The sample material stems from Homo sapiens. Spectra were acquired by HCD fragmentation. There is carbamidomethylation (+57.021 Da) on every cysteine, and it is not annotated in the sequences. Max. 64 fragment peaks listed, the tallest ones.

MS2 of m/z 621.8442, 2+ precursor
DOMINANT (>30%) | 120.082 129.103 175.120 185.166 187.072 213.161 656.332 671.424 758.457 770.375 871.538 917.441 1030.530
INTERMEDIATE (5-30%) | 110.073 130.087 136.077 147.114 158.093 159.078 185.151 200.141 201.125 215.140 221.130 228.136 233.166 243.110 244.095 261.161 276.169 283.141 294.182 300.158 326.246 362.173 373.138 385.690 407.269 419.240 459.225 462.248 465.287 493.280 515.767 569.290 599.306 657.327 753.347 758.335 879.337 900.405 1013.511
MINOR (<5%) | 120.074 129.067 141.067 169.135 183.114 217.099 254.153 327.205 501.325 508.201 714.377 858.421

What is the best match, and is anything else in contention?
LVLFNGHWTR
ID confidence: 99%

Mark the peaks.
175.120 y1 | 276.169 y2 | 462.248 y3 | 599.306 y4 | 656.332 y5 | 770.375 y6 | 385.690 y6(2+) | 917.441 y7 | 459.225 y7(2+) | 1030.530 y8 | 515.767 y8(2+) | 213.161 b2 | 326.246 b3 | 158.093 y1-NH3 | 753.347 y6-NH3 | 1013.511 y8-NH3 | 185.166 a2 | 233.166 int(LF-CO) | 261.161 int(LF) | 110.073 imm(H) | 120.082 imm(F)